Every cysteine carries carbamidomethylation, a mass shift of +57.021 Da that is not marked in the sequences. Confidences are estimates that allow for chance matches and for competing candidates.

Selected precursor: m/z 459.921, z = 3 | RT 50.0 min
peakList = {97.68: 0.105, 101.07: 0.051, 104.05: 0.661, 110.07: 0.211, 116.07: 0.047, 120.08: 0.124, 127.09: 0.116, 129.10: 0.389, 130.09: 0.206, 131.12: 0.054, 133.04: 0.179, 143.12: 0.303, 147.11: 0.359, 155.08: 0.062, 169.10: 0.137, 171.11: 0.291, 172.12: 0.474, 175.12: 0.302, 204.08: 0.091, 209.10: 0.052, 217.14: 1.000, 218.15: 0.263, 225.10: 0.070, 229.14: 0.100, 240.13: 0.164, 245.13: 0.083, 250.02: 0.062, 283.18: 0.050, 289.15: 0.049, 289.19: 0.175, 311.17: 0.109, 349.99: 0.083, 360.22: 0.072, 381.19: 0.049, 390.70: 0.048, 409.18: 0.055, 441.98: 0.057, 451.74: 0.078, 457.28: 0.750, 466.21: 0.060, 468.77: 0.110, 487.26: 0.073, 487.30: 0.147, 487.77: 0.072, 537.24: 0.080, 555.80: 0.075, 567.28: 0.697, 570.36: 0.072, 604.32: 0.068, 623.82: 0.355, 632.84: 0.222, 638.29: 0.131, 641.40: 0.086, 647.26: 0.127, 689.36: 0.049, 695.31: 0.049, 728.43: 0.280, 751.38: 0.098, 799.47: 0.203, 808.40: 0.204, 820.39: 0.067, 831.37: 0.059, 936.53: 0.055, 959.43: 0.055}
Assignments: y1 +K at 147.11 | y2 +A at 218.15 | y3 +A at 289.19 | y4 +A at 360.22 | y5 +P at 457.28 | y5(2+) at 229.14 | y6 +L at 570.36 | y7 +A at 641.40 | y8 +S at 728.43 | y9 +A at 799.47 | y10 +H at 936.53 | y10(2+) at 468.77 | y12(2+) +SS at 555.80 | y13(2+) +P at 604.32 | y14(2+) +G at 632.84 | b2 +LG at 171.11 | b9 at 808.40 | y1-H2O at 129.10 | y1-NH3 at 130.09 | y14-H2O(2+) at 623.82 | a2 at 143.12 | internal GP-CO at 127.09 | internal GP at 155.08 | internal PA at 169.10 | internal HA at 209.10 | internal SH at 225.10 | internal PAA at 240.13 | internal PAAA at 311.17 | internal PSSH at 409.18 | immonium H at 110.07
Interpretation: LGPSSHASALPAAAK (99%)
Chemical formula: C60H100N18O19
Backbone bonds with an ion: 13 of 14
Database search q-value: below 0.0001
Measured neutral mass: 1376.741 Da

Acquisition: The study's record names Leishmania tarentolae and Trypanosoma cruzi cruzi. Enzyme: trypsin. These are HCD spectra acquired on Q Exactive.